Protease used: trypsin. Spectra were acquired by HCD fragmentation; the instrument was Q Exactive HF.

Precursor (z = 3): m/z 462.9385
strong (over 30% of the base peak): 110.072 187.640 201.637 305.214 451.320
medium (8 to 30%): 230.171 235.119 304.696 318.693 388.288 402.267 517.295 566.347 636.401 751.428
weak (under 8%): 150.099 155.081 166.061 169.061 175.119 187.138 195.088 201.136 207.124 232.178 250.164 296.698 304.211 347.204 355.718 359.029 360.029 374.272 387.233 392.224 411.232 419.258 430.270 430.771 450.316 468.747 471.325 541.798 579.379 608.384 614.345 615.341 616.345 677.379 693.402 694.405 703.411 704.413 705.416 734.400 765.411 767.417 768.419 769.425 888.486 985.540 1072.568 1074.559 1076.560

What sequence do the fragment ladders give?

The uncharged mass of the precursor at m/z 462.9385 (3+) is 1385.794 Da.

Series: y; read from: C-terminus; start: water plus a proton (19.018):
y1 451.320: +432.302 = K(+304.21)
y2 566.347: +115.027 = D
y3 694.405: +128.058 = Q
y4 751.428: +57.023 = G
y5 888.486: +137.058 = H
y6 985.540: +97.054 = P
From the final y ion to the whole peptide (MH+): 401.26 = P with the terminal +304.21

b ladder, starting at 1.007 for a proton, read from the N-terminus:
b1 402.267: +401.260 = P with the terminal +304.21
b(n) 693.402: +291.135 = a gap that may be Q + Y (this step gives no order)
How far from the last b ion to MH+ minus water? 675.39 = a gap of unknown composition

The matched peptide reads (+304.21)-PPHGQDK(+304.21) and has a calculated mass of 1385.791 Da.

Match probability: 0.99
Annotation: y1 = 451.320; y2 = 566.347; y3 = 694.405; y4 = 751.428; y5 = 888.486; y6 = 985.540; b1 = 402.267; b3++ = 318.693; b4 = 693.402; b4++ = 347.204; b5++ = 411.232; b6++ = 468.747; y3-NH3 = 677.379; y4-NH3 = 734.400; a1 = 374.272; a2 = 471.325; a3 = 608.384; Imm-H = 110.072; tag ion = 305.214